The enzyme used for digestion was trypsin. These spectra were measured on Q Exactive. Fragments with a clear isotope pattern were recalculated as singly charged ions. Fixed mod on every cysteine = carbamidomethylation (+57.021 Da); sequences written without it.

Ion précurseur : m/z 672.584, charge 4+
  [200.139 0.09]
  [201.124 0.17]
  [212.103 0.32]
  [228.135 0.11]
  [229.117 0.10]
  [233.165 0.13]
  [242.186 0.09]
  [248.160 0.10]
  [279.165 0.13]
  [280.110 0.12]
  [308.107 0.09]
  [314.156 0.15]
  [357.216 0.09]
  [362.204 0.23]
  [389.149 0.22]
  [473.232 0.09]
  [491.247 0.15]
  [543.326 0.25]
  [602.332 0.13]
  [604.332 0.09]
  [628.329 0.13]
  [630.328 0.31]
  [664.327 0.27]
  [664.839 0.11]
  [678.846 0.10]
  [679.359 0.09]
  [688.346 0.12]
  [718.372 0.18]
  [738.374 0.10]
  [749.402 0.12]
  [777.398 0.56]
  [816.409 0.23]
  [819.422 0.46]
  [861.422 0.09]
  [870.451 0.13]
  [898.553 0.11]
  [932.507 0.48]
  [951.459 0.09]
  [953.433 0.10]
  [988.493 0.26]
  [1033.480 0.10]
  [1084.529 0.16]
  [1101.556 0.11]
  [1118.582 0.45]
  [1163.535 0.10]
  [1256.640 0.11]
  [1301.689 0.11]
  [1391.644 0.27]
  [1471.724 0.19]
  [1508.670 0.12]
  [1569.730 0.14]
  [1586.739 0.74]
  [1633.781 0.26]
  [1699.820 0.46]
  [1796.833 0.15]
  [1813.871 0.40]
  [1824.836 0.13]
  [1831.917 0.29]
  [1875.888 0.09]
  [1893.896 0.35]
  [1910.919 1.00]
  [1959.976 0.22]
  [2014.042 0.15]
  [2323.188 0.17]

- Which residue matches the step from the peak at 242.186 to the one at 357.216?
  The difference is 115.030, which corresponds to aspartate (D), residue mass 115.027.

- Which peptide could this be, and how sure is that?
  {"LKDICFPNIDDTHWLTNLENTK": "99%"}

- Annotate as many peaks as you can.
  int. NI-CO 200.139, int. DI-CO 201.124, int. PN 212.103, int. NI 228.135, int. DI 229.117, b2 242.186, y2 248.160, int. CF-CO 280.110, int. CF 308.107, b3 357.216, y3 362.204, int. DIC 389.149, y4-H2O 473.232, y4 491.247, a5 602.332, y5 604.332, y10²⁺ 628.329, b5 630.328, y11²⁺ 678.846, y6 718.372, a6 749.402, b6 777.398, y7 819.422, y8 932.507, b8 988.493, b17-H2O²⁺ 1033.480, y9 1118.582, y12 1471.724, b13 1569.730, y13 1586.739, y14 1699.820, y15-NH3 1796.833, y15 1813.871, y16-NH3 1893.896, y16 1910.919

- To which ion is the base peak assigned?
  The peak at m/z 1910.919 belongs to y16, i.e. the last 16 residues (PNIDDTHWLTNLENTK), charge 1+.

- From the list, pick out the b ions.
  b2, b3, b5, b6, b8 and b13.